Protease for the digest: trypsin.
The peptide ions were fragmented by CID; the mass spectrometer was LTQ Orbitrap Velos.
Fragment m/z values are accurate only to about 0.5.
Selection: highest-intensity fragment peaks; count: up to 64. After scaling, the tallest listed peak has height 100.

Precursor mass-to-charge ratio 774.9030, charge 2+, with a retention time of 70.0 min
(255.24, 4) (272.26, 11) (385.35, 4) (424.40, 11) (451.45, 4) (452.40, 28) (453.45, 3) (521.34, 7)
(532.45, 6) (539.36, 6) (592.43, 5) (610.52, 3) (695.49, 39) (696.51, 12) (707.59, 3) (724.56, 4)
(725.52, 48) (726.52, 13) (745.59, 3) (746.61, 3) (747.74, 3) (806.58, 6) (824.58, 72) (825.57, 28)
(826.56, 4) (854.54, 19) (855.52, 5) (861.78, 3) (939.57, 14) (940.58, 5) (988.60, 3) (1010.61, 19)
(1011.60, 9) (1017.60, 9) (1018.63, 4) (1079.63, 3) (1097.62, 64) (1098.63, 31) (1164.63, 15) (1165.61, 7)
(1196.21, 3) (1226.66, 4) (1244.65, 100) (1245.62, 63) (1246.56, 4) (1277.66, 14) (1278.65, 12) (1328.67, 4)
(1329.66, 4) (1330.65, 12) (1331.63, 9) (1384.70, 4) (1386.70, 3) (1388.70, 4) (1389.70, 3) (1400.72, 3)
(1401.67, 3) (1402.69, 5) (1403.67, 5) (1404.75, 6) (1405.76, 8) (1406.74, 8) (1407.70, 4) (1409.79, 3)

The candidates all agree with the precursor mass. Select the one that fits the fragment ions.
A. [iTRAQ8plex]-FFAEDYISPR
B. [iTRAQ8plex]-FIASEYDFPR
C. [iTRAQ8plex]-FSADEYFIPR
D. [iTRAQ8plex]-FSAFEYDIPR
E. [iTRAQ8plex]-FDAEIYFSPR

Final answer: C, [iTRAQ8plex]-FSADEYFIPR.

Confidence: 0.99
Peaks accounted for:
824.58: y6
1097.62: y9
725.52: b4
695.49: y5
1098.63: y9 13C
825.57: y6 13C
452.40: b1
1010.61: y8
854.54: b5
1164.63: b7
1277.66: b8
939.57: y7
726.52: b4 13C
1278.65: b8 13C
696.51: y5 13C
424.40: a1
272.26: y2
1011.60: y8 13C
1017.60: b6
521.34: b2-18
1165.61: b7 13C
539.36: b2
806.58: y6-18
532.45: y4
940.58: y7 13C
592.43: b3-18
855.52: b5 13C
385.35: y3
1018.63: b6 13C
255.24: y2-17
610.52: b3
1079.63: y9-18
453.45: b1 13C
707.59: b4-18